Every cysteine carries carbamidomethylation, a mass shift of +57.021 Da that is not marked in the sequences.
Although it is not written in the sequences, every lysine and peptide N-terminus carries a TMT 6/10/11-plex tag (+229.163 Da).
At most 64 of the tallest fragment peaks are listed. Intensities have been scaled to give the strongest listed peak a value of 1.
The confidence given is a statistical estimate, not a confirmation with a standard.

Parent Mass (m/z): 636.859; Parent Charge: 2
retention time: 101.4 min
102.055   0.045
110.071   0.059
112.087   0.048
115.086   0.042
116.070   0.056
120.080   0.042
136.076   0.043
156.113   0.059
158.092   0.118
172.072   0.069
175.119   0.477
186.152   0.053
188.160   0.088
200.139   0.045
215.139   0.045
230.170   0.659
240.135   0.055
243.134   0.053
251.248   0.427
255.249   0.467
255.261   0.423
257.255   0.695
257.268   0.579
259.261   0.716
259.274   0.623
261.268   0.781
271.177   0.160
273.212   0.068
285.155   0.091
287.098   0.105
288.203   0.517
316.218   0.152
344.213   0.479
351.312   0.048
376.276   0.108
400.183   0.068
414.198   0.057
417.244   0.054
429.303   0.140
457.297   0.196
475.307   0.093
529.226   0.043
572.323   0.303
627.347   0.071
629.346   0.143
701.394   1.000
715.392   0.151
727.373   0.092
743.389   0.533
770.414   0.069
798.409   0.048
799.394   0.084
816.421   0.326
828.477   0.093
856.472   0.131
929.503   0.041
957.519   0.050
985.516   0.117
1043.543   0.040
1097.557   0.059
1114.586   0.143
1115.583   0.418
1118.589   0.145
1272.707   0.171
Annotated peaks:
175.119 → y1 +R
288.203 → y2 +L
417.244 → y3 +E
701.394 → y6 +GNL
816.421 → y7 +N(deam)
929.503 → y8 +I
344.213 → b1 +N
457.297 → b2 +I
572.323 → b3 +N(deam)
629.346 → b4 +G
743.389 → b5 +N
856.472 → b6 +L
985.516 → b7 +E
158.092 → y1-NH3
271.177 → y2-NH3
627.347 → y5-NH3
798.409 → y7-H2O
799.394 → y7-NH3
316.218 → a1
429.303 → a2
715.392 → a5
828.477 → a6
957.519 → a7
1272.707 → precursor
285.155 → internal GNL
287.098 → internal N(deam)GN
400.183 → internal IN(deam)GN
414.198 → internal GNLE
102.055 → Imm-E
112.087 → Imm-R-NH3
230.170 → intact tag
Candidate: NIN(deam)GNLELR
Estimated confidence: almost certain, 99%
Alternatives: none in contention
Calculated monoisotopic mass: 1271.7037 Da; Share of listed intensity explained: 50%; Cleavages seen: 8 of 8; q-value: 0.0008; Protein match: Insulin-like growth factor 2 receptor (MGAL_10B031949, A0A8B6CYI6); Location: 246-254; Protein's organism: Mytilus galloprovincialis; Observed mass: 1271.703 Da

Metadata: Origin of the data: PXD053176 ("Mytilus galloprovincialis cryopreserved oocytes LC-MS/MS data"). Taxon: Mytilus galloprovincialis. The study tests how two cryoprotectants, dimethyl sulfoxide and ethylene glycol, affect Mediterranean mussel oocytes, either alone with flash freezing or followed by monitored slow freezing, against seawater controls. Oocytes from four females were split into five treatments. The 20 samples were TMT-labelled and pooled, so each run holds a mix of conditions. Sample details: material: oocytes; multiplexed conditions: seawater control, DMSO 1.5 M, ethylene glycol 1.5 M, each cryoprotectant with flash freezing or monitored slow freezing; fraction: 3. Proteolytic enzyme: trypsin. Source instrument: LTQ Orbitrap Elite.